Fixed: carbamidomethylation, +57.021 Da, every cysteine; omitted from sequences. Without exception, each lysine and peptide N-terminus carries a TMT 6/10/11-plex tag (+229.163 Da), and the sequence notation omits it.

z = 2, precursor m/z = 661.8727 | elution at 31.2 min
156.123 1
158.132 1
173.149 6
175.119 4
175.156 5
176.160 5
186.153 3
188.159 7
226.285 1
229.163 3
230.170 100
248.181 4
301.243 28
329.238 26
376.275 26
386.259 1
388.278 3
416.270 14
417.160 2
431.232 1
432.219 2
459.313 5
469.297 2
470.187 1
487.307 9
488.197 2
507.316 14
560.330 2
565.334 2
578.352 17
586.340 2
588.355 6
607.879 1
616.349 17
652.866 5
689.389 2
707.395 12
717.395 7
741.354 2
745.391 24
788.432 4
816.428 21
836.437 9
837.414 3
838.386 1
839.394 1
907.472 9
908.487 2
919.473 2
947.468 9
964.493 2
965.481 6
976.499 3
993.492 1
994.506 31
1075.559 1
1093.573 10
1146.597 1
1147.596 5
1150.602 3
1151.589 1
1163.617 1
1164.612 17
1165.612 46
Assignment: VSAEEAMK
Estimated confidence: 99%
PTMs: only the fixed ones; Molecular formula: C51[13C]8H101N11[15N]2O18S; Monoisotopic mass: 1321.7317 Da; Error: -0.7 ppm; Backbone bonds with an ion: 7 of 7; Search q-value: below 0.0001; Source protein: Cyclin-dependent kinase 17 (CDK17, Q00537); Protein's organism: Homo sapiens; Neutral mass: 1321.731 Da; Stretches of unproven order: none
Assignments:
  376.275 y1
  507.316 y2
  578.352 y3
  707.395 y4
  836.437 y5
  907.472 y6
  994.506 y7
  329.238 b1
  416.270 b2
  487.307 b3
  616.349 b4
  745.391 b5
  816.428 b6
  947.468 b7
  689.389 y4-H2O
  976.499 y7-H2O
  469.297 b3-H2O
  301.243 a1
  388.278 a2
  459.313 a3
  588.355 a4
  717.395 a5
  788.432 a6
  919.473 a7
  652.866 parent-H2O(2+)
  417.160 int SAEE
  230.170 whole tag

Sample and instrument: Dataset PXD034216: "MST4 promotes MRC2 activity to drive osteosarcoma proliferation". organism=Homo sapiens. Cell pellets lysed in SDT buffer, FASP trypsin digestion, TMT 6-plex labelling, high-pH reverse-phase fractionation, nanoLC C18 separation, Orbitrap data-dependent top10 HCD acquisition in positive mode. Sample details: strain: SaOS-2; material: osteosarcoma cells; tmt mix: MST4 overexpression and empty vector control, three replicates each. The peptides come from proteins digested with trypsin. Fragmentation was carried out by HCD, with Orbitrap Fusion as the instrument.